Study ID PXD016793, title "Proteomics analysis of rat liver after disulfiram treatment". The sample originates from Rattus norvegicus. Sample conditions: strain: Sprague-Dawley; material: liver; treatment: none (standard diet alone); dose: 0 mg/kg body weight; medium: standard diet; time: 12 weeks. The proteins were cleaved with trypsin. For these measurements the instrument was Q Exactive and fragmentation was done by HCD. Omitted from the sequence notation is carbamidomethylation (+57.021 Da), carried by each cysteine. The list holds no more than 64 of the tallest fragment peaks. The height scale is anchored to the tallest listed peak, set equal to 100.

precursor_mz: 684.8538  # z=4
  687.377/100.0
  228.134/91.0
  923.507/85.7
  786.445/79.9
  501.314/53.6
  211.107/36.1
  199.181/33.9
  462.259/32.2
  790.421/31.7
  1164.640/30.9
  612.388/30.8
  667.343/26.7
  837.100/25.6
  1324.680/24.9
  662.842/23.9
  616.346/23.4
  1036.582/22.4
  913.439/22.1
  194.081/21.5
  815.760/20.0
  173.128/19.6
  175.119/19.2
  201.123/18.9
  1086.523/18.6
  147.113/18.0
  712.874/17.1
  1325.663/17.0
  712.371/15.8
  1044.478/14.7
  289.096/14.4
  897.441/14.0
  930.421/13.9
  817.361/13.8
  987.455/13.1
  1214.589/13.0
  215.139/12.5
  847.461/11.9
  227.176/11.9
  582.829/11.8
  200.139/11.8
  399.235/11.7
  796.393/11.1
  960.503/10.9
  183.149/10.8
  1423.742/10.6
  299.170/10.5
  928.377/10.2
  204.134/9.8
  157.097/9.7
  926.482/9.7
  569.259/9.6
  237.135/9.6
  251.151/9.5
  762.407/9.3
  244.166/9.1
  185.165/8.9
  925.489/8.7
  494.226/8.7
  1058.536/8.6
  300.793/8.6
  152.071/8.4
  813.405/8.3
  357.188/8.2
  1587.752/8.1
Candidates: {"VQAERPDTM[Oxidation]LGVVCGALHVADVNLR": "99%"}
Chemical formula: C115H194N36O37S2
Theoretical neutral mass: 2735.3847 Da
Share of listed intensity explained: 65%
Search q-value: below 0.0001
Source protein: Acetyl-CoA carboxylase 1 (Acaca, P11497)
Protein positions: 620-644
Observed mass: 2735.386 Da
Order not shown by the fragments: V1-Q2, E4-D7, G15-A16, V22-L24
Peak labels:
157.097,internal GV
175.119,y1
200.139,a2
211.107,b2-NH3
228.134,b2
237.135,internal HV
251.151,internal LH
289.096,internal CGA
299.170,b3
357.188,internal AER
462.259,y8(2+)
501.314,y4
582.829,y11(2+)
616.346,y5
662.842,y12(2+)
687.377,y6
712.371,y13(2+)
712.874,y13(2+) iso1
786.445,y7
790.421,y15(2+)
796.393,b7
813.405,y22(3+)
837.100,y23(3+)
897.441,b8
923.507,y8
1036.582,y9
1044.478,b9
1164.640,y11
1214.589,b11
1324.680,y12
1423.742,y13